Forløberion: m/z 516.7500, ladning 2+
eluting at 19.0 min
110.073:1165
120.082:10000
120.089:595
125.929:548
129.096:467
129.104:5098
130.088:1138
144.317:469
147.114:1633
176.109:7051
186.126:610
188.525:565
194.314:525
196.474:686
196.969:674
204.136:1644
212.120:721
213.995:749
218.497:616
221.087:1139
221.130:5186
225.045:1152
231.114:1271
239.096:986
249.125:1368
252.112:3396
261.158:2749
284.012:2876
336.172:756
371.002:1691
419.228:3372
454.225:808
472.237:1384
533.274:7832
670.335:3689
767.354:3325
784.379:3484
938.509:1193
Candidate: FTNHNGTGGK
Match confidence: 0.99
Modifications: none; Share of listed intensity explained: 69%; Bond coverage: 7 of 9; Precursor neutral mass: 1031.485 Da
What each peak is: 147.11 y1 +K, 204.14 y2 +G, 261.16 y3 +G, 419.23 y5 +GT, 533.27 y6 +N, 670.34 y7 +H, 784.38 y8 +N, 249.13 b2 +FT, 129.10 y1-H2O, 130.09 y1-NH3, 186.13 y2-H2O, 767.35 y8-NH3, 231.11 b2-H2O, 221.13 a2, 252.11 int(NH), 110.07 imm(H), 120.08 imm(F)

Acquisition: Sample from Homo sapiens. Precursors were fragmented using HCD.